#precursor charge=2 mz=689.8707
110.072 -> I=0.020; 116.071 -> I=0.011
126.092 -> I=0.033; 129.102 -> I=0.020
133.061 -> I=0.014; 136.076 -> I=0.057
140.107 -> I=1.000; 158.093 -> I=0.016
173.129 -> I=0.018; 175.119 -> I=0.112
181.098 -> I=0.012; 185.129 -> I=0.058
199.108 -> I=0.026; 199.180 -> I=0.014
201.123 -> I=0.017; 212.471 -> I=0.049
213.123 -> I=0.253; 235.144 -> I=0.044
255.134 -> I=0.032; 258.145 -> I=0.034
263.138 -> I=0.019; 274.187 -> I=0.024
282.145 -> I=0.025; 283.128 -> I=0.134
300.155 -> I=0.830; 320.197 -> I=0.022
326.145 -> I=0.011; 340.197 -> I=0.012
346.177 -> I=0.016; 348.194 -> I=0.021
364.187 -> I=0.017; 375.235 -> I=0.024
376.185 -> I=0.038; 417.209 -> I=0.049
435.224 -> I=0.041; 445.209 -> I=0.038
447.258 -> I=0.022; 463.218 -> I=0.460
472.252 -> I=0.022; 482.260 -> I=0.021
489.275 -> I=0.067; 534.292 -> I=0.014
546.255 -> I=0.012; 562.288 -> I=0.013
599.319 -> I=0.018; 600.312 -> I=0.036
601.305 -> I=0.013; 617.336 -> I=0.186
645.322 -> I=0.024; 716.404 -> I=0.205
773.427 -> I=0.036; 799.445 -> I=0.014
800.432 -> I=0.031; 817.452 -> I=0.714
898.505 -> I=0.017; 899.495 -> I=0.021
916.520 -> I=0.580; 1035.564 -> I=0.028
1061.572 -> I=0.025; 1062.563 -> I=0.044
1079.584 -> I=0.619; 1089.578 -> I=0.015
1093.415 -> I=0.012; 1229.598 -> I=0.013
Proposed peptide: DK[Propionyl]YVTVQNTVR (prob. 90%)
Theoretical neutral mass: 1377.7252 Da
Share of listed intensity explained: 71%
Cleavages seen: 9 of 10
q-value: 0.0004
Measured neutral mass: 1377.727 Da
What each peak is: {"Imm-Y": 136.08, "y1-NH3": 158.09, "internal-VT-CO": 173.13, "y1": 175.12, "internal-VT": 201.12, "internal-YV-CO": 235.14, "internal-YV": 263.14, "y2": 274.19, "b2-H2O": 282.15, "b2-NH3": 283.13, "b2": 300.16, "internal-K[Propionyl]Y-CO": 320.20, "internal-YVT-H2O": 346.18, "internal-K[Propionyl]Y": 348.19, "internal-YVT": 364.19, "y3": 375.24, "a3": 435.22, "b3-H2O": 445.21, "internal-K[Propionyl]YV": 447.26, "b3": 463.22, "y4-NH3": 472.25, "y4": 489.28, "a4": 534.29, "b4": 562.29, "y5-NH3": 600.31, "y5": 617.34, "b5-H2O": 645.32, "y6": 716.40, "y7-H2O": 799.45, "y7-NH3": 800.43, "y7": 817.45, "y8-H2O": 898.51, "y8-NH3": 899.50, "y8": 916.52, "y9-H2O": 1061.57, "y9-NH3": 1062.56, "y9": 1079.58}

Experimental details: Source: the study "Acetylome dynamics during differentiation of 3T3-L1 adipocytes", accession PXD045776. The origin of the sample is Mus musculus. Conditions of this sample: strain: 3T3-L1; material: differentiating adipocyte cells; extract: acetyl-lysine peptide immunoaffinity enrichment. The protease used was trypsin. Mass spectrometer used: Q Exactive HF.